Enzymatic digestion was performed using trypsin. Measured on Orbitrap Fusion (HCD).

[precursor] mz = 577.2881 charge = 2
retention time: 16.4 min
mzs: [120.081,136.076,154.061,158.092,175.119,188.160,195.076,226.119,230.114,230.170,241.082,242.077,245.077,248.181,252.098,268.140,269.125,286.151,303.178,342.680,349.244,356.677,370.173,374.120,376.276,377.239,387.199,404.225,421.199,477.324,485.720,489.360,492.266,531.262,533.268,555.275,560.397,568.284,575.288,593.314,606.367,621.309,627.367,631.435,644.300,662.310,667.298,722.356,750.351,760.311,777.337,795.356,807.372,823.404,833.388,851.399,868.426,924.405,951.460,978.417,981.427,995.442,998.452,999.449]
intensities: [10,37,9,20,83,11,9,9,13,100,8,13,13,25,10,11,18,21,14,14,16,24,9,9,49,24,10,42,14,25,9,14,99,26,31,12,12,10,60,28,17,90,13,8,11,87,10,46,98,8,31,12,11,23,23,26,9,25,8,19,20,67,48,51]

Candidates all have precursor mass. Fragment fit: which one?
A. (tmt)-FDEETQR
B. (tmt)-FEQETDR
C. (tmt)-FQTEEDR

The answer is A, (tmt)-FDEETQR. Matched b and y fragment ions: 11 for A, 3 for B and 3 for C.

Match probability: 0.99
What each peak is:
m/z 175.119: y1+ +R
m/z 303.178: y2+ +Q
m/z 404.225: y3+ +T
m/z 533.268: y4+ +E
m/z 662.310: y5+ +E
m/z 777.337: y6+ +D
m/z 377.239: b1+ +(tmt)-F
m/z 492.266: b2+ +D
m/z 621.309: b3+ +E
m/z 750.351: b4+ +E
m/z 851.399: b5+ +T
m/z 158.092: y1-NH3+
m/z 286.151: y2-NH3+
m/z 387.199: y3-NH3+
m/z 644.300: y5-H2O+
m/z 760.311: y6-NH3+
m/z 833.388: b5-H2O+
m/z 349.244: a1+
m/z 593.314: a3+
m/z 722.356: a4+
m/z 823.404: a5+
m/z 568.284: parent-H2O++
m/z 230.114: internal TQ
m/z 245.077: internal DE
m/z 374.120: internal DEE
m/z 120.081: Imm-F
m/z 230.170: whole tag